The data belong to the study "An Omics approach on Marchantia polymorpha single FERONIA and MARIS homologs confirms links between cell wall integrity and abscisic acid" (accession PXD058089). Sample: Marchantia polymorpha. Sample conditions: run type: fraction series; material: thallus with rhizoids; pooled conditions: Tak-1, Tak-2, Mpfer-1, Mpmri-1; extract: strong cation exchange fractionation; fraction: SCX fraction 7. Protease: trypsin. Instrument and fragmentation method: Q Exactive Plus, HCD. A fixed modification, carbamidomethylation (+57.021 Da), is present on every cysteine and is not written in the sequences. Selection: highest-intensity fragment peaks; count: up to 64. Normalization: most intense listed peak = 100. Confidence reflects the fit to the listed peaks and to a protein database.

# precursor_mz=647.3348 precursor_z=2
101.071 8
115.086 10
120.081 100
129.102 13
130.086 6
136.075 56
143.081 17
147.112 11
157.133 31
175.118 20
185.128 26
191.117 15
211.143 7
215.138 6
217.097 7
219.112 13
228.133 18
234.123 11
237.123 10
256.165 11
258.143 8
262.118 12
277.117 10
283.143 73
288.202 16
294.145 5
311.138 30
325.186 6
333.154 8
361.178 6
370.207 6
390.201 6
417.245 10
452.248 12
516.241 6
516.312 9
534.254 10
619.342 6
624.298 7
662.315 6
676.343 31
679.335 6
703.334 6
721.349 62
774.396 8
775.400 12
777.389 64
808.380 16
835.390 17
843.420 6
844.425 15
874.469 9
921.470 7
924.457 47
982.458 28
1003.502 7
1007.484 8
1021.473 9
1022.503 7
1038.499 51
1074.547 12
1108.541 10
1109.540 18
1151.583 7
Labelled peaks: 175.118 = y1; 288.202 = y2; 417.245 = y3; 516.312 = y4; 676.343 = y5; 777.389 = y6; 924.457 = y7; 1038.499 = y8; 1151.583 = y9; 143.081 = b2; 256.165 = b3; 370.207 = b4; 1021.473 = y8-17; 115.086 = a2; 120.081 = imm F
Best hit: AALNFTCVELR [99%]
Chemical formula: C56H92N16O17S | Mass error: +0.3 ppm | Backbone bonds with an ion: 9 of 10 | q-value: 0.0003 | Measured neutral mass: 1292.655 Da